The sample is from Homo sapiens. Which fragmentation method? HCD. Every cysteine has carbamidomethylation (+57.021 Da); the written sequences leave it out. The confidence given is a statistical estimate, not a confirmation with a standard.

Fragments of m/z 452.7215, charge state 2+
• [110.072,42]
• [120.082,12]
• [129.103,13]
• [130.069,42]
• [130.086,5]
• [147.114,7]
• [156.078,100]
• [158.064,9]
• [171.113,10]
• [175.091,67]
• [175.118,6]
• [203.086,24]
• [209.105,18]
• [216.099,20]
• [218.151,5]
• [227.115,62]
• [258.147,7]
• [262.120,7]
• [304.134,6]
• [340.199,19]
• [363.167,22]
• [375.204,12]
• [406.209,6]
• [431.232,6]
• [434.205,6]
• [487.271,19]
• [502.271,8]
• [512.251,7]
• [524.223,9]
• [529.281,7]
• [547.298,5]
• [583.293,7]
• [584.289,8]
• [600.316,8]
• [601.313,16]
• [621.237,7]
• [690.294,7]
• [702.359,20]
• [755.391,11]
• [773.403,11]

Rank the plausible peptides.
MATNFLAH
Reliability: almost certain

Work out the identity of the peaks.
imm. H	110.072
imm. F	120.082
y1	156.078
a2	175.091
b2	203.086
y2-H2O	209.105
int(TN)	216.099
y2	227.115
int(NF)	262.120
b3	304.134
y3	340.199
int(TNF)	363.167
int(NFL)	375.204
int(ATNF)	434.205
y4	487.271
y5-NH3	584.289
y5	601.313
y6	702.359
y7-H2O	755.391
y7	773.403

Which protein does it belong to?
Elongation factor 1-delta (EEF1D, P29692), residues 1 to 8.

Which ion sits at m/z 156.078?
The ion observed at m/z 156.078 is y1. It represents the last residue (H), charge 1+.